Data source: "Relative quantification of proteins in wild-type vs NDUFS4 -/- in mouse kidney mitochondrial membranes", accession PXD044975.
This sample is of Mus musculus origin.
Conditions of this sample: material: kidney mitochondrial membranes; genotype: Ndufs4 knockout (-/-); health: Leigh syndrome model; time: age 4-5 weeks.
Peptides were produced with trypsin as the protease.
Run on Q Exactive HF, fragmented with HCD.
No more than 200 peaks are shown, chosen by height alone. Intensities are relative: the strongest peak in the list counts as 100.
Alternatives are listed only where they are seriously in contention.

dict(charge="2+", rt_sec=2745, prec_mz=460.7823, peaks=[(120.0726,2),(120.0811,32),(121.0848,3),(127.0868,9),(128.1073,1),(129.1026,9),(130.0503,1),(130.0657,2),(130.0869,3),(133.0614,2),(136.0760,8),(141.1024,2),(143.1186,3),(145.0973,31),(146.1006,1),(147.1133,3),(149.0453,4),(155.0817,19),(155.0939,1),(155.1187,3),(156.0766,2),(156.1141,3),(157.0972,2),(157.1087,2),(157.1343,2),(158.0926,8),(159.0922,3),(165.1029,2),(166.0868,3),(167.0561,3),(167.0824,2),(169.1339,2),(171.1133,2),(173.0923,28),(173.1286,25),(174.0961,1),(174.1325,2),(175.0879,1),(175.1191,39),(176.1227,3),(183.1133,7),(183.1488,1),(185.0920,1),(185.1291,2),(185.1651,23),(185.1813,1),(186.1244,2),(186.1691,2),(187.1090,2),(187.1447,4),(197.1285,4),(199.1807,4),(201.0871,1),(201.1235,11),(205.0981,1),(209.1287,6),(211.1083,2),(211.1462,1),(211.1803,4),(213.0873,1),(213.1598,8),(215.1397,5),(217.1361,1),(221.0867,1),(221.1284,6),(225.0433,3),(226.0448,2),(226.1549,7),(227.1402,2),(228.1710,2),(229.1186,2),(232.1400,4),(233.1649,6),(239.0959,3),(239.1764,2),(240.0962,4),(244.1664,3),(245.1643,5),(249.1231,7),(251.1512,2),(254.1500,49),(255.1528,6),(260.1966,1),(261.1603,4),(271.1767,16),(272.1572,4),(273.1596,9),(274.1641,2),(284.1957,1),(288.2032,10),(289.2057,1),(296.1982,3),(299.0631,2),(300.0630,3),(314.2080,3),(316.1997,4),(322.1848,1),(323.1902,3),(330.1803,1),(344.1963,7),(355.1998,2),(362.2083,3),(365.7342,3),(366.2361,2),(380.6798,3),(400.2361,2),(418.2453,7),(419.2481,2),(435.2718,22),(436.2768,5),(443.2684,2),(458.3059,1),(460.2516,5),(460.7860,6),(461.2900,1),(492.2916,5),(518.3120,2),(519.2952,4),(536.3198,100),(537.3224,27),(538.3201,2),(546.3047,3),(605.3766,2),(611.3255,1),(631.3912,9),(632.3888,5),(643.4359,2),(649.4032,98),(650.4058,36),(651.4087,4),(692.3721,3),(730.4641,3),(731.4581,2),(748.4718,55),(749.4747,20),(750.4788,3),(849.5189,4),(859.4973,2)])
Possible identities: {"ATVLTFLR": 0.99}
Mods: none
Formula: C43H73N11O11
Intensity explained: 79%
Stretches of unproven order: none
Matched peaks: 120.0811 (immonium F); 121.0848 (immonium F isotope); 145.0973 (a2); 146.1006 (a2 isotope); 155.0817 (b2-H2O); 157.1087 (y1-H2O); 158.0926 (y1-NH3); 173.0923 (b2); 173.1286 (int(TV-CO)); 174.0961 (b2 isotope); 174.1325 (int(TV-CO) isotope); 175.1191 (y1); 176.1227 (y1 isotope); 183.1133 (int(TV-H2O)); 185.1651 (int(VL-CO)); 186.1691 (int(VL-CO) isotope); 187.1447 (int(LT-CO)); 197.1285 (int(LT-H2O)); 201.1235 (int(TV)); 213.1598 (int(VL)); 215.1397 (int(LT)); 221.1284 (int(TF-CO)); 233.1649 (int(FL-CO)); 244.1664 (a3); 249.1231 (int(TF)); 254.1500 (b3-H2O); 255.1528 (b3-H2O isotope); 261.1603 (int(FL)); 271.1767 (y2-NH3); 272.1572 (b3); 288.2032 (y2); 289.2057 (y2 isotope); 296.1982 (int(TVL-H2O)); 314.2080 (int(TVL)); 316.1997 (y5-H2O++); 344.1963 (int(LTF-H2O)); 362.2083 (int(LTF)); 365.7342 (y6-H2O++); 366.2361 (y6-H2O++ isotope); 418.2453 (y3-NH3); 419.2481 (y3-NH3 isotope); 435.2718 (y3); 436.2768 (y3 isotope); 518.3120 (y4-H2O); 519.2952 (y4-NH3); 536.3198 (y4); 537.3224 (y4 isotope); 631.3912 (y5-H2O); 632.3888 (y5-H2O isotope); 649.4032 (y5); 650.4058 (y5 isotope); 651.4087 (y5 2nd isotope); 730.4641 (y6-H2O); 748.4718 (y6); 749.4747 (y6 isotope); 750.4788 (y6 2nd isotope); 849.5189 (y7)